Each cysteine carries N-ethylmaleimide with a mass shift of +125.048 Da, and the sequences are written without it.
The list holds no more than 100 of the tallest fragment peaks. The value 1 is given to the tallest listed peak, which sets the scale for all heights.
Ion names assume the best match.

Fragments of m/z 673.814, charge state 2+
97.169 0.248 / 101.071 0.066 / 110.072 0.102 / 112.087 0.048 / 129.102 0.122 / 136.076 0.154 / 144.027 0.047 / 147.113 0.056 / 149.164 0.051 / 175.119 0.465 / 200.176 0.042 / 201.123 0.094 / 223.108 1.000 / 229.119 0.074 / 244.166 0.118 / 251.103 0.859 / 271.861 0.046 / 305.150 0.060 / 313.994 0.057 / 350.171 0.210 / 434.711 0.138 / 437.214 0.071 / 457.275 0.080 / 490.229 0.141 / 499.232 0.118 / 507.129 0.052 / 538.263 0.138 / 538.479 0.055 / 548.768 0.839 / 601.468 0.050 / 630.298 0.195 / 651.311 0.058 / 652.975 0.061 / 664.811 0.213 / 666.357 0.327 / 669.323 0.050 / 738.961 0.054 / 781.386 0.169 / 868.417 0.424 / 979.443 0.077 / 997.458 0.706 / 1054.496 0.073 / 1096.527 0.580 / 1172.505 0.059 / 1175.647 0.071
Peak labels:
175.119	y1 +R
437.214	y3 +FD
538.263	y4 +T
666.357	y5 +K
781.386	y6 +D
868.417	y7 +S
434.711	y7^2+
997.458	y8 +E
499.232	y8^2+
1096.527	y9 +V
548.768	y9^2+
630.298	y10^2+ +Y
251.103	b2 +SY
350.171	b3 +V
1172.505	b10
979.443	y8-H2O
490.229	y8-H2O^2+
223.108	a2
664.811	parent-H2O^2+
201.123	int VE-CO
229.119	int VE
112.087	imm(R-NH3)
136.076	imm(Y)
Rank 1: SYVESDKTFDR (high, 99%)
Modified residues: none | Explained intensity: 81% | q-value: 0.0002 | Protein: Nucleosome-remodeling factor subunit NURF301 (E(bx), Q9W0T1) | Species: Drosophila melanogaster

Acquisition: The biological material was derived from Drosophila melanogaster. Digestion of the proteins employed trypsin. The fragmentation method was HCD, and the measurements were made on Q Exactive Plus.